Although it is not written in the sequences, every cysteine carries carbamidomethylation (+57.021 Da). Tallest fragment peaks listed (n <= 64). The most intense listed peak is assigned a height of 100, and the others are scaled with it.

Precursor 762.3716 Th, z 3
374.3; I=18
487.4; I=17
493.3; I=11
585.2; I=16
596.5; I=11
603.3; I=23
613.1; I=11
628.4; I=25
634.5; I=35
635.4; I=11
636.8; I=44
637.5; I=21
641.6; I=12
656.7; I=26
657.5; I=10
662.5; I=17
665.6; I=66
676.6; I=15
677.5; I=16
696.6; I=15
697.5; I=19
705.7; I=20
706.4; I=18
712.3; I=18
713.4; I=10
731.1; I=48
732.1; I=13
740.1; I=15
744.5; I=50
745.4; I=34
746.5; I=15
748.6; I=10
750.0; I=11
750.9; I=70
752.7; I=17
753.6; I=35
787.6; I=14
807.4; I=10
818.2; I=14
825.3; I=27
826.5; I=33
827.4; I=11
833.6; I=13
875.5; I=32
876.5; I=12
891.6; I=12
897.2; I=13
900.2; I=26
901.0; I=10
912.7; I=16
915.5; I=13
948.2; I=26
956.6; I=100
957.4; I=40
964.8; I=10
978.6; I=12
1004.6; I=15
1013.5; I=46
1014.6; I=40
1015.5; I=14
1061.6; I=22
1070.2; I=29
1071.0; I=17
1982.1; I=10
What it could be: {"CEHDAVLMGPNGELQFINIK": 0.99}
Molecular formula: C99H157N27O31S2 | Mass error: -2.2 ppm | Explained intensity: 52% | Residues the ladder does not order: C1-V6, P10-N11, L14-Q15, N18-I19
Annotation:
374.3; I=18 y3
487.4; I=17 y4
493.3; I=11 none
585.2; I=16 none
596.5; I=11 none
603.3; I=23 none
613.1; I=11 b11(2+)
628.4; I=25 none
634.5; I=35 y5
635.4; I=11 y5 isotope
636.8; I=44 y11(2+)
637.5; I=21 none
641.6; I=12 b12(2+)
656.7; I=26 none
657.5; I=10 none
662.5; I=17 none
665.6; I=66 y12(2+)
676.6; I=15 none
677.5; I=16 none
696.6; I=15 none
697.5; I=19 none
705.7; I=20 b13(2+)
706.4; I=18 none
712.3; I=18 b6
713.4; I=10 b6 isotope
731.1; I=48 y13(2+)
732.1; I=13 none
740.1; I=15 none
744.5; I=50 y6-H2O
745.4; I=34 none
746.5; I=15 none
748.6; I=10 none
750.0; I=11 none
750.9; I=70 none
752.7; I=17 none
753.6; I=35 b14-H2O(2+)
787.6; I=14 y14(2+)
807.4; I=10 b7-H2O
818.2; I=14 none
825.3; I=27 b7
826.5; I=33 b15(2+)
827.4; I=11 none
833.6; I=13 none
875.5; I=32 y7
876.5; I=12 y7 isotope
891.6; I=12 none
897.2; I=13 none
900.2; I=26 b16(2+)
901.0; I=10 none
912.7; I=16 none
915.5; I=13 none
948.2; I=26 none
956.6; I=100 b17(2+) or b8
957.4; I=40 none
964.8; I=10 none
978.6; I=12 none
1004.6; I=15 y8
1013.5; I=46 b9 or b18(2+)
1014.6; I=40 none
1015.5; I=14 none
1061.6; I=22 y9
1070.2; I=29 b19(2+)
1071.0; I=17 none
1982.1; I=10 none

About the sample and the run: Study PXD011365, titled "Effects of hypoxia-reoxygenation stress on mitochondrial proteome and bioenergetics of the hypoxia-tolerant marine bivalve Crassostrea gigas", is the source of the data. Material from Magallana gigas was analysed. The sample: material: gill mitochondria; extract: phosphoprotein-enriched mitochondrial proteins. enzyme=trypsin. Fragment m/z values are accurate only to about 0.5.